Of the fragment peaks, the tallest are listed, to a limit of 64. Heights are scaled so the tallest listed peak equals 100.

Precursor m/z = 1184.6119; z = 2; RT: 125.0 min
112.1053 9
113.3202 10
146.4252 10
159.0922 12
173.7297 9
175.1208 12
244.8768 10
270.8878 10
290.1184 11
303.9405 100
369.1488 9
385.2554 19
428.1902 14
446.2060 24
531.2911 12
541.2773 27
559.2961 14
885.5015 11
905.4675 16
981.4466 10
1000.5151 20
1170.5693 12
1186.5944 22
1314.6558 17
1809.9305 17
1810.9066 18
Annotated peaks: 175.1208 y1 +R; 385.2554 y3 +PL; 885.5015 y7; 1000.5151 y8 +D; 1186.5944 y9 +W; 1314.6558 y10 +Q; 1809.9305 y15; 905.4675 y15++; 446.2060 b4; 559.2961 b5 +L; 428.1902 b4-H2O; 541.2773 b5-H2O; 531.2911 a5; 159.0922 immonium W
Best match: TTWGLPIDAVQWDIC[Carbamidomethyl]NLPLR, probability 90%
Chemical formula: C108H166N28O30S; Calculated mass: 2367.2045 Da; Explained intensity: 52%; From protein: tRNA (guanine(6)-N(2))-methyltransferase THUMP3 (Thumpd3, P97770); Organism: Mus musculus; Measured neutral mass: 2367.209 Da; Stretches of unproven order: T1-G4, P6-V10, I14-L17, P18-L19

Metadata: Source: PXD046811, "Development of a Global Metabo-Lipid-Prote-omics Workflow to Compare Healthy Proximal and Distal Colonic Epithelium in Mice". The sample was taken from Mus musculus. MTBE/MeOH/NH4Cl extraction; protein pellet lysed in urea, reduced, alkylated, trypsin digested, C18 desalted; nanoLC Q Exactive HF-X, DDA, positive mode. Conditions of this sample: genotype: wild type; health: healthy. The proteins had been digested by trypsin. These are HCD spectra acquired on Q Exactive HF-X.